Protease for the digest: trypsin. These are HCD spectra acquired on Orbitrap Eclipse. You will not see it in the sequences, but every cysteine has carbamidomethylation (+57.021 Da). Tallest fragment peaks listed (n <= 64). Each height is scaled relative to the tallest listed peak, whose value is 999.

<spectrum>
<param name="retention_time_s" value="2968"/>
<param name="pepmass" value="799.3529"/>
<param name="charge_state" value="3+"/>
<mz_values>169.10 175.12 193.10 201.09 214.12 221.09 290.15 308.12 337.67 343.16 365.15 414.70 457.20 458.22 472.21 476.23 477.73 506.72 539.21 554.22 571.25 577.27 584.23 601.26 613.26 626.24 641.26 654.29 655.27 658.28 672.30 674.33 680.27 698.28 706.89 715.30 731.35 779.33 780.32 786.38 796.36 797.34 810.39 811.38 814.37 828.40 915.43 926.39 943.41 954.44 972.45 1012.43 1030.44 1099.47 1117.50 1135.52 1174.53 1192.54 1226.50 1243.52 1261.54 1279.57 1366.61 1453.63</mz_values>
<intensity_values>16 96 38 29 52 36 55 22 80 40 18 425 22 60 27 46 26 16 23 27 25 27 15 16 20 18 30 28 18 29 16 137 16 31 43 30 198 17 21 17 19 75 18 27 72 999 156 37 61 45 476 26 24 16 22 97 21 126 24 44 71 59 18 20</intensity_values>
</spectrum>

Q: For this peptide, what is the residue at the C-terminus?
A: R (arginine).

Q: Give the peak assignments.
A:
mz,ion
175.12,y1+ +R
290.15,y2+ +D
476.23,y3+ +W
577.27,y4+ +T
674.33,y5+ +P
337.67,y5++
731.35,y6+ +G
828.40,y7+ +P
414.70,y7++
915.43,y8+ +S
458.22,y8++
972.45,y9+ +G
1135.52,y10+ +Y
1192.54,y11+ +G
1279.57,y12+ +S
1366.61,y13+ +S
1453.63,y14+ +S
214.12,b3+ +AAA
343.16,b4+ +E
457.20,b5+ +N
571.25,b6+ +N
658.28,b7+ +S
715.30,b8+ +G
814.37,b9+ +V
943.41,b10+ +E
1030.44,b11+ +S
1261.54,b14+ +SSG
810.39,y7-H2O+
811.38,y7-NH3+
954.44,y9-H2O+
477.73,y9-H2O++
1174.53,y11-H2O+
554.22,b6-NH3+
641.26,b7-NH3+
698.28,b8-NH3+
796.36,b9-H2O+
797.34,b9-NH3+
926.39,b10-NH3+
1012.43,b11-H2O+
1099.47,b12-H2O+
1243.52,b14-H2O+
786.38,a9+
193.10,internal GY-CO
201.09,internal AE
221.09,internal GY
308.12,internal SGY
365.15,internal SGYG
654.29,internal PGPTWD

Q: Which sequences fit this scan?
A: AAAENNSGVESSSGYGSPGPTWDR
ID confidence: 99%

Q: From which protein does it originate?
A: ATP-dependent RNA helicase A (Dhx9, A0A9J7G2T1), residues 122 to 145.

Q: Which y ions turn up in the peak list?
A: y1, y2, y3, y4, y5, y6, y7, y8, y9, y10, y11, y12, y13 and y14.

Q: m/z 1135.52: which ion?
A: m/z 1135.52 = y10+; the last 10 residues (YGSPGPTWDR), charge 1+.